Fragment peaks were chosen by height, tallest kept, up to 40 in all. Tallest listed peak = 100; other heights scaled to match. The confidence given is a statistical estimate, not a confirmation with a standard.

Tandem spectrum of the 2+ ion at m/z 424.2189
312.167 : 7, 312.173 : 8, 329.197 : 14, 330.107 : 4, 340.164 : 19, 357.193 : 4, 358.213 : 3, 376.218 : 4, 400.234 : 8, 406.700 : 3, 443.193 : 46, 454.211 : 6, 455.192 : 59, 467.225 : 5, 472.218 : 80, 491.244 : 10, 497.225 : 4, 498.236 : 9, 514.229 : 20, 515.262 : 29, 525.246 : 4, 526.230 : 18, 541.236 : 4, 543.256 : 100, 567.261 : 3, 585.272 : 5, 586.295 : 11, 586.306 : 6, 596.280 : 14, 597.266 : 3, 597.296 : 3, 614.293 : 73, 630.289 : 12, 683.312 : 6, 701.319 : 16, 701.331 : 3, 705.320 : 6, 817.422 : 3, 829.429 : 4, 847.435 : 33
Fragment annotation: none
Peptide candidates: unidentified
Observed mass: 846.423 Da

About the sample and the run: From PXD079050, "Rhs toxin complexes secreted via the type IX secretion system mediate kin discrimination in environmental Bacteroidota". This sample is of Chryseobacterium nematophagum origin. Conditions of this sample: material: culture supernatant (secreted proteins); genotype: wild type; time: overnight culture; extract: TCA precipitation. The digestion used trypsin. Spectra were acquired on timsTOF HT.